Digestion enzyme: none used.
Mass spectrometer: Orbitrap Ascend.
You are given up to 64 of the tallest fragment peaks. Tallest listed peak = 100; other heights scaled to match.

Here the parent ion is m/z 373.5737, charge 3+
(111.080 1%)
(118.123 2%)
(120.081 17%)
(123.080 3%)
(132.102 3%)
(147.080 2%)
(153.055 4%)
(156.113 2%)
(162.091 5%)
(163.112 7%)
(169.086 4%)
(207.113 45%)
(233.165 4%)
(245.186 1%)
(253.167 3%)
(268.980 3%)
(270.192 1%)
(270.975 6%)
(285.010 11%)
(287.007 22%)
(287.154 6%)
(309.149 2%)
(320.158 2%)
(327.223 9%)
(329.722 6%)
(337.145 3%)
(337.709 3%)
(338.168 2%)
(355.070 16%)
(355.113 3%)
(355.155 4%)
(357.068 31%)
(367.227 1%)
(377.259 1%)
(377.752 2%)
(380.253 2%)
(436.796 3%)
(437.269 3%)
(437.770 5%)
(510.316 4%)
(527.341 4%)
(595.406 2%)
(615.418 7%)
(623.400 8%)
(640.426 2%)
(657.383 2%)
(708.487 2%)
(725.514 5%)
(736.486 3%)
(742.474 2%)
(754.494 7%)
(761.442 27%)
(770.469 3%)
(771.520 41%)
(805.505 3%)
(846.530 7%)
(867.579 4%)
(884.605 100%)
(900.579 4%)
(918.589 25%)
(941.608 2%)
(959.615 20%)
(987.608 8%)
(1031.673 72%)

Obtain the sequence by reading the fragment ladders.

From precursor m/z 373.5737 and charge 3+, the neutral mass comes to 1117.699 Da.

y series (read from the C-terminus; start 19.018, water plus a proton):
y1 132.102: +113.084 = L/I
y2 245.186: +113.084 = L/I
y? 615.418: +370.232 = a gap, not read here
y? 771.520: +156.102 = R
y? 884.605: +113.085 = L/I
y? 1031.673: +147.068 = F
The gap from the last y ion to the whole peptide (MH+) is 87.03, which corresponds to S

Stepping through the b ions from the N-terminus, beginning from a proton (1.007):
b? 761.442: +760.435 = a gap, not read here
b? 987.608: +226.166 = tentatively L/I + L/I
Gap between the last b ion and the whole peptide (MH+, less water): 113.09 = L/I

Joining the ladders at b 761.442 and y 615.418: 257.15 = perhaps E + K, or R + T (order unknown)
Joining the ladders at b 761.442 and y 245.186: 113.09 = L/I

Reading, N- to C-terminus: SFLR<gap 257.15>LLL (unresolved stretches are given as masses). L stands for leucine or isoleucine, which have the same mass.

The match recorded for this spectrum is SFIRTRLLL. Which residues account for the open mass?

The gap of 257.15 is TR, calculated 257.149.
Whole peptide: calculated 1117.697 Da, measured 1117.699.

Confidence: 99%
Marked peaks:
  884.605 y_7
  1031.673 y_8
  207.113 a_2
  771.520 y_6
  761.442 b_6
  959.615 a_8
  120.081 F immonium
  987.608 b_8
  754.494 y_6-17
  615.418 y_5
  437.770 b_7^2+
  527.341 int. IRTR
  867.579 y_7-17
  132.102 y_1
  377.752 y_6-17^2+
  245.186 y_2
  377.259 y_6-18^2+
  270.192 int. IR